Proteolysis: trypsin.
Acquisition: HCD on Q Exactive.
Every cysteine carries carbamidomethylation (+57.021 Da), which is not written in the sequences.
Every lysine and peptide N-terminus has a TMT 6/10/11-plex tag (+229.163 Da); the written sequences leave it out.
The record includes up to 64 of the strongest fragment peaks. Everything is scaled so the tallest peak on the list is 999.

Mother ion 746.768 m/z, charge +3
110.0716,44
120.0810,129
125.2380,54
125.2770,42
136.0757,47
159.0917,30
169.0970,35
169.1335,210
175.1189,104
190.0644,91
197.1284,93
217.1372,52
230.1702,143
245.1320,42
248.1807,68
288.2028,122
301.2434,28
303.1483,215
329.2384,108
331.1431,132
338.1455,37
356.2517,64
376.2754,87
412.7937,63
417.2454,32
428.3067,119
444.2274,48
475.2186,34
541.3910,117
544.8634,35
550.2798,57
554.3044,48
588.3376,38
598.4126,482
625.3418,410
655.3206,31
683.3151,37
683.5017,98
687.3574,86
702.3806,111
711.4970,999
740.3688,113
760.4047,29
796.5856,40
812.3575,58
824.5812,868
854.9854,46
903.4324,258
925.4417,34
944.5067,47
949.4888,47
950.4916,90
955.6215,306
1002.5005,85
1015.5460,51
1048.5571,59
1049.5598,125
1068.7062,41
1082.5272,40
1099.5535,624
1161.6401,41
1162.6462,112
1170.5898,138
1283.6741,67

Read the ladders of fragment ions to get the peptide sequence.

Precursor m/z = 746.768, charge = 3+, neutral mass = 2237.282 Da.

y ladder (C-terminus first), start = water + proton (19.018):
y1 175.1189: +156.1011 = R
y2 288.2028: +113.0839 = L/I
y3 417.2454: +129.0426 = E
y4 554.3044: +137.0590 = H
y5 625.3418: +71.0374 = A
y6 740.3688: +115.0270 = D
y7 903.4324: +163.0636 = Y
y8 1002.5005: +99.0681 = V
y9 1099.5535: +97.0530 = P
y10 1170.5898: +71.0363 = A
y11 1283.6741: +113.0843 = L/I
Taking the last y ion from MH+ leaves 954.62 = residues not identified by this step

b series, N-terminal residue first, counted from a proton (1.007):
b1 329.2384: +328.2311 = V with the terminal +229.16
b2 428.3067: +99.0683 = V
b3 541.3910: +113.0843 = L/I
b4 598.4126: +57.0216 = G
b5 711.4970: +113.0844 = L/I
b6 824.5812: +113.0842 = L/I
b7 955.6215: +131.0403 = M
b8 1068.7062: +113.0847 = L/I

Sequence matched: VVLGLLMLAPVYDAHELR (theoretical mass 2237.281 Da). The masses do not tell L from I, so that choice is not read from the ladders.

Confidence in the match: 99%
Peak assignments:
mz,ion
175.1189,y1
288.2028,y2
417.2454,y3
554.3044,y4
625.3418,y5
740.3688,y6
903.4324,y7
1002.5005,y8
1099.5535,y9
550.2798,y9++
1170.5898,y10
1283.6741,y11
329.2384,b1
428.3067,b2
541.3910,b3
598.4126,b4
711.4970,b5
824.5812,b6
955.6215,b7
1068.7062,b8
1082.5272,y9-NH3
301.2434,a1
683.5017,a5
796.5856,a6
169.0970,int(AP)
169.1335,int(PV-CO)
197.1284,int(PV)
217.1372,int(LM-CO)
245.1320,int(LM)
338.1455,int(AHE)
475.2186,int(PVYD)
683.3151,int(PVYDAH)
110.0716,imm H
136.0757,imm Y
230.1702,tag ion